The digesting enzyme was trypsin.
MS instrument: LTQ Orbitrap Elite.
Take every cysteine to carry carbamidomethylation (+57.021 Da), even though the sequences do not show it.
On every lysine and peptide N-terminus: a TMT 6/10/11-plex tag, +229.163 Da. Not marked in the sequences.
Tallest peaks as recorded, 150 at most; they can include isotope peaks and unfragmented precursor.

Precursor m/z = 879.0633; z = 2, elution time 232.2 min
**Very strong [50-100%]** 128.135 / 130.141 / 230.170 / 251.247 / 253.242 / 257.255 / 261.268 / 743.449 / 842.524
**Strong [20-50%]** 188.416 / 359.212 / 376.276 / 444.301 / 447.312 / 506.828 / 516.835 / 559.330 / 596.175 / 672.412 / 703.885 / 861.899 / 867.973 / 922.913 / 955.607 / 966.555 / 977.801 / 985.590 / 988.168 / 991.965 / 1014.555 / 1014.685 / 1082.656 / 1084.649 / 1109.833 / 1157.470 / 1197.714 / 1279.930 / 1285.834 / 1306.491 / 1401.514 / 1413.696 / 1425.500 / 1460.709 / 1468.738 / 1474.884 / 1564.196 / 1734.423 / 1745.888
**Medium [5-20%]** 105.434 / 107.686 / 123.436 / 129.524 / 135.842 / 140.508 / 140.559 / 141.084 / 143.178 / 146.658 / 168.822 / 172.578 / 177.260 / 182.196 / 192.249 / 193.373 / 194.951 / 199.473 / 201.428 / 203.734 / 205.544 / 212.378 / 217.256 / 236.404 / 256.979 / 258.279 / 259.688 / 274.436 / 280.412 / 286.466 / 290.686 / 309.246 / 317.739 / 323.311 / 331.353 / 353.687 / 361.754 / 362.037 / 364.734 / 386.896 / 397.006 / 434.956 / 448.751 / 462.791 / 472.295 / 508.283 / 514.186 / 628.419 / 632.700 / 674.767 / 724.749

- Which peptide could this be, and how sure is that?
  1. ELSLAVLELLAK (near certain)

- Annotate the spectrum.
  b(5) = 743.449; b(6) = 842.524; tag reporter = 130.141; whole tag = 230.170; tag reporter = 128.135; b(4) = 672.412; y(1) = 376.276; b(3) = 559.330; b(1) = 359.212; a(2) = 444.301; b(8) = 1084.649; b(9) = 1197.714; y(2) = 447.312; y(10) = 1285.834; b(7) = 955.607; y(7) = 1014.685; b(2) = 472.295

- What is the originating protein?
  Dynein heavy chain, axonemal (MGAL_10B021049, A0A8B6GFB5), residues 768 to 779; the same sequence is also encoded elsewhere (other genes: 1).

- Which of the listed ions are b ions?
  b1, b2, b3, b4, b5, b6, b7, b8 and b9.